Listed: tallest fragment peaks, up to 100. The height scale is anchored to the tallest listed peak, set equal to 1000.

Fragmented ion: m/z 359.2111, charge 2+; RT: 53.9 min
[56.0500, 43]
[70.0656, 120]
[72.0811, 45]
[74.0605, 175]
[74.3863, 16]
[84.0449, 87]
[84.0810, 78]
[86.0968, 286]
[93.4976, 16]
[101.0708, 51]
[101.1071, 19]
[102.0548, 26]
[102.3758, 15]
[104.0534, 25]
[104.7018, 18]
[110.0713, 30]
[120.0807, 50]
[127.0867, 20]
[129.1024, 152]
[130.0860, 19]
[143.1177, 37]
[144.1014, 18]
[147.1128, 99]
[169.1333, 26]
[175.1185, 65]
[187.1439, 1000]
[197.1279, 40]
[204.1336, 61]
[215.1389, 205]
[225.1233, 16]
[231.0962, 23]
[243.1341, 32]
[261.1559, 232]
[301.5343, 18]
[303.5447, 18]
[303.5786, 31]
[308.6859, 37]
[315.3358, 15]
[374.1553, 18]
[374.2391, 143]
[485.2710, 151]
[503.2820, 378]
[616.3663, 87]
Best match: TLELGGK
Match confidence: 0.98
Backbone bonds with an ion: 6 of 6; Observed mass: 716.408 Da; Order not shown by the fragments: none
What each peak is: 187.14 a2; 503.28 y5; 86.10 Imm-L/I; 261.16 y3; 215.14 b2; 74.06 a1; 129.10 y1-H2O; 485.27 y5-H2O; 374.24 y4; 147.11 y1; 616.37 y6; 84.04 Imm-E-H2O; 84.08 Imm-K-NH3; 204.13 y2; 197.13 b2-H2O; 308.69 y6 2+; 243.13 int(LE); 102.05 Imm-E; 101.11 Imm-K; 130.09 y1-NH3; 225.12 int(LE-H2O)

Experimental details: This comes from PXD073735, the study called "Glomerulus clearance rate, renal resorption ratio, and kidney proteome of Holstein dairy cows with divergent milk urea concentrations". Material from Bos taurus was analysed. The sample: strain: German Holstein; material: kidney cortex and medulla; medium: total mixed ration, 15% crude protein. For digestion, trypsin was used. For these measurements the instrument was Q Exactive HF.